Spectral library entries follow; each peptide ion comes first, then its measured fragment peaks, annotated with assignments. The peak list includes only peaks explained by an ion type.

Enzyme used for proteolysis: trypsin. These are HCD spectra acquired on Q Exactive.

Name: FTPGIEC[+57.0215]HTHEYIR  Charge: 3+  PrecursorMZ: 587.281
955.473, 12 "y7"
818.416, 18 "y6"
756.356, 87 "y12(2+)"
747.350, 15 "y12-H2O(2+)"
717.370, 20 "y5"
707.830, 70 "y11(2+)"
698.824, 16 "y11-H2O(2+)"
679.318, 17 "y10(2+)"
622.777, 19 "y9(2+)"
613.772, 14 "y9-H2O(2+)"
580.310, 13 "y4"
558.256, 15 "y8(2+)"
504.574, 100 "y12(3+)"
451.267, 11 "y3"
397.208, 9 "internal PGIE"
249.123, 18 "b2"
221.128, 47 "a2"
175.119, 39 "y1"
136.076, 18 "immonium Y"
Estimated probability: 99%

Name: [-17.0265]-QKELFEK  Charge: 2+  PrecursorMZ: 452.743
665.351, 23 "y5"
647.337, 8 "y5-H2O"
629.323, 6 "b5"
601.331, 6 "a5"
536.307, 16 "y4"
482.262, 12 "b4"
464.253, 2 "b4-H2O"
443.737, 8 "precursor-H2O(2+)"
423.223, 30 "y3"
390.203, 7 "internal ELF"
369.176, 26 "b3"
351.166, 19 "b3-H2O"
277.118, 6 "internal FE"
276.155, 20 "y2"
258.145, 23 "y2-H2O"
249.123, 2 "internal FE-CO"
243.133, 8 "internal EL"
240.134, 46 "b2"
223.108, 7 "b2-NH3"
222.123, 13 "b2-H2O"
215.139, 3 "internal EL-CO"
147.113, 42 "y1"
130.086, 27 "y1-NH3"
129.102, 100 "y1-H2O"
120.081, 15 "immonium F"
102.055, 16 "immonium E"
86.097, 39 "immonium L/I"
84.081, 47 "immonium K-NH3"
84.045, 7 "a1"
Estimated probability: 99%

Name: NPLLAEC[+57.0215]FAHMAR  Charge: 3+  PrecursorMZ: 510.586
892.390, 27 "y7"
732.361, 26 "y6"
603.280, 47 "y10(2+)"
585.292, 41 "y5"
546.740, 60 "y9(2+)"
514.254, 47 "y4"
502.218, 40 "y8-H2O(2+)"
446.699, 22 "y7(2+)"
377.197, 27 "y3"
325.187, 22 "b3"
308.159, 23 "b3-NH3"
246.156, 17 "y2"
212.103, 20 "b2"
175.119, 61 "y1"
133.043, 16 "immonium C(cam)"
120.081, 100 "immonium F"
110.072, 44 "immonium H"
Estimated probability: 99%

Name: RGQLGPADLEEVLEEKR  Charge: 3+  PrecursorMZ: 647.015
1166.581, 39 "b11"
902.494, 74 "y7"
773.453, 56 "y6"
674.384, 88 "y5"
641.338, 100 "precursor-NH3(3+)"
561.300, 51 "y4"
455.271, 15 "b4"
432.257, 15 "y3"
387.231, 13 "y6(2+)"
303.213, 26 "y2"
175.119, 49 "y1"
Estimated probability: 99%

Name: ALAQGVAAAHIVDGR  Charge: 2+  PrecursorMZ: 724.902
1264.670, 10 "y13"
1217.658, 16 "b13"
1193.639, 9 "y12"
1065.579, 60 "y11"
1008.548, 22 "y10"
909.491, 100 "y9"
716.396, 15 "precursor-NH3(2+)"
715.895, 14 "precursor-H2O(2+)"
682.390, 17 "b8"
632.843, 47 "y13(2+)"
597.325, 18 "y12(2+)"
588.811, 33 "y12-NH3(2+)"
588.315, 15 "y12-H2O(2+)"
533.295, 24 "y11(2+)"
441.242, 12 "b5"
347.167, 11 "y3"
313.186, 9 "internal LAQ"
285.156, 10 "internal QGV"
257.125, 10 "internal AQG"
256.165, 17 "b3"
232.140, 75 "y2"
200.103, 19 "internal AQ"
185.128, 49 "b2"
175.119, 28 "y1"
157.133, 32 "a2"
110.072, 24 "immonium H"
101.071, 13 "immonium Q"
Estimated probability: 95%